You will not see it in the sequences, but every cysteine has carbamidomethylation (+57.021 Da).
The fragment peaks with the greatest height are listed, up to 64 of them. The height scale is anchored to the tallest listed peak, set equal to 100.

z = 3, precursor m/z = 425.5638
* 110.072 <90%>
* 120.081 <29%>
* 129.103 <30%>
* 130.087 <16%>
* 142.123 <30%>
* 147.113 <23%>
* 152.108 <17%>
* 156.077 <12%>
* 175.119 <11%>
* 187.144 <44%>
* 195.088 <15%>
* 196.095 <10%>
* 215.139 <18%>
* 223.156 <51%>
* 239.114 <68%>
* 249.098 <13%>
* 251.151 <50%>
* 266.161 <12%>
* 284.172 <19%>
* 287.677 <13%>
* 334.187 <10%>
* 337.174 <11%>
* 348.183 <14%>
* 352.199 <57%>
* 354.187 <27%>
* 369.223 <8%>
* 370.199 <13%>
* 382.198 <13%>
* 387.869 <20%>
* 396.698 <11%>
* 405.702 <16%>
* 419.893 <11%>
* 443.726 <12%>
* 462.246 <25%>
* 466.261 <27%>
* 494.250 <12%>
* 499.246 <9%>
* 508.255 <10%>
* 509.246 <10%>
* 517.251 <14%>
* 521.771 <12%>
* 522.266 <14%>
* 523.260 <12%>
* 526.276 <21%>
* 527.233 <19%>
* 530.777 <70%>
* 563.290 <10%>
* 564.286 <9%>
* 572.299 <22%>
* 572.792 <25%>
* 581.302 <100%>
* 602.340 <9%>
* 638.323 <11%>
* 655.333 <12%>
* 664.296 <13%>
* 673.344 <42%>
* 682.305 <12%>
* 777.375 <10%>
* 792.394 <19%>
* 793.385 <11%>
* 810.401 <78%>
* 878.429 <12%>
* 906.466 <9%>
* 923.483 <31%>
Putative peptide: LTHIHFNQHK (prob. 0.99)
Modifications: none
Formula: C58H87N19O14
Calculated mass: 1273.6680 Da
Explained intensity: 73%
Species: Homo sapiens
Ion assignments: 147.113: y1; 284.172: y2; 526.276: y4; 673.344: y5; 337.174: y5^2+; 810.401: y6; 405.702: y6^2+; 923.483: y7; 462.246: y7^2+; 530.777: y8^2+; 354.187: y8^3+; 581.302: y9^2+; 387.869: y9^3+; 215.139: b2; 352.199: b3; 602.340: b5; 129.103: y1-H2O; 130.087: y1-NH3; 266.161: y2-H2O; 509.246: y4-NH3; 793.385: y6-NH3; 906.466: y7-NH3; 522.266: y8-NH3^2+; 572.299: y9-H2O^2+; 572.792: y9-NH3^2+; 334.187: b3-H2O; 187.144: a2; 419.893: parent-NH3^3+; 223.156: int HI-CO; 239.114: int TH; 251.151: int HI; 527.233: int HFNQ; 110.072: imm(H); 120.081: imm(F)

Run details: Taxon: Homo sapiens. Dissociation method: HCD.